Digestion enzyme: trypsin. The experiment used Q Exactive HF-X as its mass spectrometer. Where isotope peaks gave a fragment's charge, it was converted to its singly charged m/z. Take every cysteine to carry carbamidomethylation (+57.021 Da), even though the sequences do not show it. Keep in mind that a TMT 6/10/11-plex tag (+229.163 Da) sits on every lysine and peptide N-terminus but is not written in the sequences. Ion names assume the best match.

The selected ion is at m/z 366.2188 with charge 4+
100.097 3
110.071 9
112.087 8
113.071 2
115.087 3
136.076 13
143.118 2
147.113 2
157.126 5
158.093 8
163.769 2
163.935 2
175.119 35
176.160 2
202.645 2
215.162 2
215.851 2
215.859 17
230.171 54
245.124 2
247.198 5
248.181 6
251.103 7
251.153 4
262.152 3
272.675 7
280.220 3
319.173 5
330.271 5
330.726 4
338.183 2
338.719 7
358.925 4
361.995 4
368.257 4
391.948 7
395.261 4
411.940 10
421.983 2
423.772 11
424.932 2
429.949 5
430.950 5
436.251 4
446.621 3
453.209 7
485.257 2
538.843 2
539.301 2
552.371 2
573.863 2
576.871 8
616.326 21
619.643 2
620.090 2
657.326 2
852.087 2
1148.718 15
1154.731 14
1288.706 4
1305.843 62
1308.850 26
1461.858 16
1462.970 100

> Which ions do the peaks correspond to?
Imm-R-NH3 = 112.087; y1-NH3 = 158.093; y1 = 175.119; cleaved tag = 230.171; y2-NH3 = 245.124; b2^2+ = 251.153; y2 = 262.152; y3 = 319.173; y4^2+ = 338.719; y5^2+ = 395.261; y6^2+ = 423.772; b3 = 616.326; precursor = 1461.858

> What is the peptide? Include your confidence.
RDDGLKGSR (0.99)

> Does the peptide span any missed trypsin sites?
The number of missed sites is 2: after R1 and K6.

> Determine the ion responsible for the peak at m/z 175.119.
Identity of m/z 175.119: y1 - the last residue (R), charge 1+.